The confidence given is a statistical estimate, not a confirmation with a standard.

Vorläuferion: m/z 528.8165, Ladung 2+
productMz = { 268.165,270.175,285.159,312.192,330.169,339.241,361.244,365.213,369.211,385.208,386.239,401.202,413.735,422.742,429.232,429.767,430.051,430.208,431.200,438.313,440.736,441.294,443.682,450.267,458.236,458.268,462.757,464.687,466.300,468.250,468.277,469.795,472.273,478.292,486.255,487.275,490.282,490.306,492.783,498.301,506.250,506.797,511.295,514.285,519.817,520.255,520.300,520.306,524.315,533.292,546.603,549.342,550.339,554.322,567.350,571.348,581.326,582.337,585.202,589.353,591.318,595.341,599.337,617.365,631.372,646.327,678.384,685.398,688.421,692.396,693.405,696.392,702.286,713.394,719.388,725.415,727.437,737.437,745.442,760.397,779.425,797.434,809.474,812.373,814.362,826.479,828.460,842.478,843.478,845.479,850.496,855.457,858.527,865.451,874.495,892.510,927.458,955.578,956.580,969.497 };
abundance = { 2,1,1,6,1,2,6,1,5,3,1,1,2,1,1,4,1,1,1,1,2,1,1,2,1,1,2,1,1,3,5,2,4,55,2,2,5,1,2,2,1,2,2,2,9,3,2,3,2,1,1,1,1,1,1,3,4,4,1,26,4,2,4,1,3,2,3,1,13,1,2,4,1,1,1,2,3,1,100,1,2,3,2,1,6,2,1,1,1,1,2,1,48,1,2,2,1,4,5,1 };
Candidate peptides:
#1 TPIGVVETLK, near certain
Mods: none; Calculated monoisotopic mass: 1055.6227 Da; Residues the ladder does not order: L9-K10
Peaks accounted for: 268.165 internal PIG, 312.192 b3, 361.244 y3, 369.211 b4, 385.208 internal GVVE, 429.232 internal VVET, 429.767 y8^2, 450.267 b5-H2O, 466.300 internal PIGVV, 468.277 b5, 472.273 y4-H2O, 478.292 y9^2, 490.282 y4, 519.817 parent-H2O^2, 520.306 parent-NH3^2, 549.342 b6-H2O, 567.350 b6, 571.348 y5-H2O, 589.353 y5, 595.341 internal PIGVVE, 678.384 b7-H2O, 688.421 y6, 696.392 b7, 727.437 y7-H2O, 745.442 y7, 779.425 b8-H2O, 797.434 b8, 858.527 y8, 892.510 b9-H2O, 955.578 y9

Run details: Sample: Flavobacterium sp. F52. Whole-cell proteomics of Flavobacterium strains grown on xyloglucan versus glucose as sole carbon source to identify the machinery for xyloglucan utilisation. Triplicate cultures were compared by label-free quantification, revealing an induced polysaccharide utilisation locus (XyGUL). Conditions of this sample: material: whole cells; medium: minimal A medium with glucose. Peptides were generated by digestion with trypsin. MS instrument: Orbitrap Fusion.